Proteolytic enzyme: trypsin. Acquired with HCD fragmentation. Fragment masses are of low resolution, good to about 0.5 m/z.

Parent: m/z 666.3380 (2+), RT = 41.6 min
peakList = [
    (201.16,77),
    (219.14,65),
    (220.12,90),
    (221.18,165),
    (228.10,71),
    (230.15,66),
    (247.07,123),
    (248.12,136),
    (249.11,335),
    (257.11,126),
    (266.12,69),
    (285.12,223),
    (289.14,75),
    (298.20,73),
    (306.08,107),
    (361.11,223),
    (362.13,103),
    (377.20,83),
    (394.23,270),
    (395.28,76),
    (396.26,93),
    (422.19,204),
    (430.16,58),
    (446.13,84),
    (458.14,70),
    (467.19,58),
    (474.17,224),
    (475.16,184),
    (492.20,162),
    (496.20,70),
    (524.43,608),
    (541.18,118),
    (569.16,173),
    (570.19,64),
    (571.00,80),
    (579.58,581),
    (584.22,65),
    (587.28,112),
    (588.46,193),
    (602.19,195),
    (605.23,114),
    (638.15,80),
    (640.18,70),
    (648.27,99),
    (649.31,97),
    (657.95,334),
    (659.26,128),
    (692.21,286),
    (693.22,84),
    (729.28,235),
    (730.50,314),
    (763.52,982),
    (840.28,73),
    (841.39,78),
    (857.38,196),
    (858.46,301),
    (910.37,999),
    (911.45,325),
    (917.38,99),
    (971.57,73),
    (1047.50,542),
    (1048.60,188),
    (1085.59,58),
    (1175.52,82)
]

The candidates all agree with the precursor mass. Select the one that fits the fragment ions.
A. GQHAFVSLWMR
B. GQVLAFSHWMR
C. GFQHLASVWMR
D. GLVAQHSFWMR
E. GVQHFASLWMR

GVQHFASLWMR, option E. b and y ions matched: 11 for A, 8 for B, 5 for C, 7 for D and 17 for E.

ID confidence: 99%
Annotation: a3 = 257.11 | b3 = 285.12 | y2-NH3 = 289.14 | y2 = 306.08 | a4 = 394.23 | b4 = 422.19 | y3-H2O = 474.17 | y3 = 492.20 | y8++ = 524.43 | b5 = 569.16 | b5 isotope = 570.19 | b10++ or y9-H2O++ = 579.58 | y4-H2O = 587.28 | y9++ = 588.46 | y4 = 605.23 | b6 = 640.18 | y5 = 692.21 | y5 isotope = 693.22 | y6 = 763.52 | b8 = 840.28 | y7 = 910.37 | y7 isotope = 911.45 | y8 = 1047.50 | y8 isotope = 1048.60 | y9 = 1175.52